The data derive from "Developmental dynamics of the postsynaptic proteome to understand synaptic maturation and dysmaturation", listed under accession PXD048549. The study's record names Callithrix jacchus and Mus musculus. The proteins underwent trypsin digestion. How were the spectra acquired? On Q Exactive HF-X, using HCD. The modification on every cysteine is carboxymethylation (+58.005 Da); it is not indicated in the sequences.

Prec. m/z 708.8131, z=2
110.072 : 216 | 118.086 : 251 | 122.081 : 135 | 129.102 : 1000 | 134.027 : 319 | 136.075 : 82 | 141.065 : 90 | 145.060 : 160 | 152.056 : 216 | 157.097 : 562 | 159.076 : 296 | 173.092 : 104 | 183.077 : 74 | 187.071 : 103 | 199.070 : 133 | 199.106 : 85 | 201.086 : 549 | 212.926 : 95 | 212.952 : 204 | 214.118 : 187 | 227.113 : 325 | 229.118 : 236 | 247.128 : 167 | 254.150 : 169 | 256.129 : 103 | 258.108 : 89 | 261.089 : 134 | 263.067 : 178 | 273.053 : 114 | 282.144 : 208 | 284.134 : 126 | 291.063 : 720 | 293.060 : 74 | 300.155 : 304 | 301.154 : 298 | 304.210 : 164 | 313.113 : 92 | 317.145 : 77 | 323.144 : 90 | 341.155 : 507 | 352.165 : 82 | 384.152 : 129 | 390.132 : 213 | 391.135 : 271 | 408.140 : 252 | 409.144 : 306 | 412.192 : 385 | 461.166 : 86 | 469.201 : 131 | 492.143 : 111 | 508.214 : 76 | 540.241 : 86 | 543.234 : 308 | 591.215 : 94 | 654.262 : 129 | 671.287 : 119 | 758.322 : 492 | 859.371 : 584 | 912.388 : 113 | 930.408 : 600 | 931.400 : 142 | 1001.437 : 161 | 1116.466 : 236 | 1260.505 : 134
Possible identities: {"GVGSN[Deamidated]AATSQMAGGHA": "firm, 99%"}
Mods: deamidation on N5
Elemental formula: C55H89N19O23S
Theoretical neutral mass: 1415.6099 Da
Bonds covered: 13 of 15
Residues the ladder does not order: G1-V2, H15-A16
Marked peaks:
ion	m/z
y2+	227.113
y3+	284.134
y4+	341.155
y5+	412.192
y6+	543.234
y7+	671.287
y8+	758.322
y9+	859.371
y10+	930.408
y11+	1001.437
y12+	1116.466
y14+	1260.505
b2+	157.097
b3+	214.118
b4+	301.154
y4-H2O+	323.144
y7-NH3+	654.262
y10-H2O+	912.388
b6-H2O+	469.201
b7-H2O+	540.241
a2+	129.102
internal GS	145.060
internal N[Deamidated]A-CO	159.076
internal AT	173.092
internal N[Deamidated]A	187.071
internal N[Deamidated]AA	258.108
internal TSQ	317.145
immonium H	110.072